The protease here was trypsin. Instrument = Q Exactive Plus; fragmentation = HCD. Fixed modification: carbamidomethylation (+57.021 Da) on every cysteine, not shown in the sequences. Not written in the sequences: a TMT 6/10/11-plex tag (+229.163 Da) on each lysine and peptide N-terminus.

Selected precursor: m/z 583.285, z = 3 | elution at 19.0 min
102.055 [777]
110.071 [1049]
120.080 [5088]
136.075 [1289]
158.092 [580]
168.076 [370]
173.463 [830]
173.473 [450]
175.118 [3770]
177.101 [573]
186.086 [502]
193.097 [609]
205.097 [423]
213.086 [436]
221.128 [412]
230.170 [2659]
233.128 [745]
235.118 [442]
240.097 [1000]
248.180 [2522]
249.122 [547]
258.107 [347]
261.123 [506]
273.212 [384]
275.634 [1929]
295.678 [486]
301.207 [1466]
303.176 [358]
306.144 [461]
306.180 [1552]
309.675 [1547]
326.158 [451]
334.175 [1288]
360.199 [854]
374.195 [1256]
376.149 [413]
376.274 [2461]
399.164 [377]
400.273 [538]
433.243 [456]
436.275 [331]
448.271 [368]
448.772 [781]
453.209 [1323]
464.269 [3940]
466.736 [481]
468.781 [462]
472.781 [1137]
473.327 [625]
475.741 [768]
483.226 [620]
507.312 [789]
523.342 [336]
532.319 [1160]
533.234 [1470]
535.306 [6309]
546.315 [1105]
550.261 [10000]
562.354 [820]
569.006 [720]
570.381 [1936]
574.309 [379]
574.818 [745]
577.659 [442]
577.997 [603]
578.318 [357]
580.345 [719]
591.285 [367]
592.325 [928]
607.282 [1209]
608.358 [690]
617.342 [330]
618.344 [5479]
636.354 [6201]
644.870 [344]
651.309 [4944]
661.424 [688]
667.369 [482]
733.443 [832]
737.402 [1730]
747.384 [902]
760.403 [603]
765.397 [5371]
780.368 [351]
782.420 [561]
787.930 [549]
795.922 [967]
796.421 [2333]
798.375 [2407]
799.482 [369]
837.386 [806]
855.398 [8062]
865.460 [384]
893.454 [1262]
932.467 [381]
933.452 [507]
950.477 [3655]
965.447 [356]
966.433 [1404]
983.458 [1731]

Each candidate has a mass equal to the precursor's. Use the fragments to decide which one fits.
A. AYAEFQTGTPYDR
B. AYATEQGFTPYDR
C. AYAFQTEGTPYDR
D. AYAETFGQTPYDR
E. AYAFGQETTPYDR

B - AYATEQGFTPYDR. Matched b and y ions by option: 10 for A, 17 for B, 11 for C, 12 for D and 10 for E.

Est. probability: 0.99
Assigned peaks: imm E (102.055), imm F (120.080), imm Y (136.075), y_1-NH3 (158.092), y_1 (175.118), GF-CO internal (177.101), QG internal (186.086), GF internal (205.097), FT-CO internal (221.128), cleaved tag (230.170), PY-CO internal (233.128), EQ-H2O internal (240.097), FT internal (249.122), EQ internal (258.107), PY internal (261.123), a_1 (273.212), y_4(2+) (275.634), b_1 (301.207), GFT internal (306.144), y_5(2+) (326.158), PYD internal (376.149), a_2 (436.275), y_3 (453.209), b_2 (464.269), y_8-H2O(2+) (483.226), a_3 (507.312), y_4-NH3 (533.234), b_3 (535.306), y_4 (550.261), y_10(2+) (607.282), a_4 (608.358), b_4-H2O (618.344), b_4 (636.354), y_5 (651.309), a_5 (737.402), b_5-H2O (747.384), b_5 (765.397), y_6-H2O (780.368), y_6 (798.375), y_7-H2O (837.386), y_7 (855.398), a_6 (865.460), b_6 (893.454), b_7-H2O (932.467), b_7-NH3 (933.452), b_7 (950.477), y_8-H2O (965.447), y_8-NH3 (966.433), y_8 (983.458)